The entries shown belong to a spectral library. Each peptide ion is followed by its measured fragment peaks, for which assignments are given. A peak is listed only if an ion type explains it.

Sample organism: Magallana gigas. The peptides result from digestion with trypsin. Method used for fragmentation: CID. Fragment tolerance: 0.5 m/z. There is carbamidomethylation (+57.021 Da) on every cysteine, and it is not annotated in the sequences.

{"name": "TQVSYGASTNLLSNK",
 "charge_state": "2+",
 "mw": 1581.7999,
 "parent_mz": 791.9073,
 "peaks": [[230.14,8,"b(2)"],[329.30,17,"b(3)"],[348.28,27,"y(3)"],[398.28,5,"b(4)-H2O"],[416.28,9,"b(4)"],[444.34,8,"y(4)-NH3"],[461.33,22,"y(4)"],[561.27,22,"b(5)-H2O"],[574.32,10,"y(5)"],[579.29,13,"b(5)"],[618.36,8,"b(6)-H2O"],[636.39,7,"b(6)"],[677.57,22,"y(13)++"],[688.49,18,"y(6)"],[689.39,26,"b(7)-H2O"],[690.43,9,"b(7)-H2O iso1"],[707.39,18,"b(7)"],[708.43,10,"b(7) iso1"],[776.44,9,"b(8)-H2O"],[777.35,10,"b(8)-NH3"],[782.89,30,"prec-H2O++"],[876.51,59,"y(8)"],[877.46,33,"y(8) iso1"],[895.48,6,"b(9)"],[947.50,22,"y(9)"],[948.54,12,"y(9) iso1"],[1004.54,100,"y(10)"],[1005.53,55,"y(10) iso1"],[1105.47,8,"b(11)-NH3"],[1122.51,16,"b(11)"],[1123.59,10,"b(11) iso1"],[1167.60,31,"y(11)"],[1168.56,22,"y(11) iso1"],[1217.65,18,"b(12)-H2O"],[1235.61,25,"b(12)"],[1254.63,63,"y(12)"],[1255.64,35,"y(12) iso1"],[1353.70,46,"y(13)"],[1354.69,30,"y(13) iso1"]]}
Reliability: 0.99

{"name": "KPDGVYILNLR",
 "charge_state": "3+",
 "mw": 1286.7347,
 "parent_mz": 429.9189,
 "peaks": [[258.26,27,"y(4)++"],[288.30,12,"y(2)"],[314.95,25,"y(5)++"],[341.16,19,"b(3)"],[384.34,19,"y(3)-H2O"],[387.38,62,"b(7)++"],[402.32,68,"y(3)"],[403.40,7,"y(3) iso1"],[443.95,63,"b(8)++"],[474.27,40,"y(8)++"],[497.31,19,"b(5)"],[515.34,100,"y(4)"],[516.36,15,"y(4) iso1"],[628.47,10,"y(5)"],[660.37,46,"b(6)"],[661.43,10,"b(6) iso1"],[773.50,23,"b(7)"],[774.43,9,"b(7) iso1"]]}
Reliability: 0.99

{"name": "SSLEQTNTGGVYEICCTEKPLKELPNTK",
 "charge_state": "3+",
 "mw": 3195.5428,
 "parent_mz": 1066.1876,
 "peaks": [[459.34,5,"y(4)"],[572.46,5,"y(5)"],[646.30,4,"b(6)"],[843.48,5,"b(8)-H2O"],[859.63,14,"y(14)++"],[861.47,8,"b(8)"],[915.94,18,"y(15)++"],[927.79,11,"y(24)+++"],[970.64,10,"y(25)+++"],[980.62,15,"y(16)++"],[1008.47,22,"y(26)+++"],[1039.61,14,"y(9)"],[1040.48,6,"y(9) iso1"],[1168.80,100,"y(20)++"],[1219.45,42,"y(21)++"],[1267.31,9,"y(22)-H2O++"],[1276.33,60,"y(22)++"],[1313.35,8,"b(23)++"],[1326.92,79,"y(23)++"],[1390.99,28,"y(24)++"],[1446.37,10,"y(25)-H2O++"],[1455.56,12,"y(25)++"]]}
Reliability: 0.99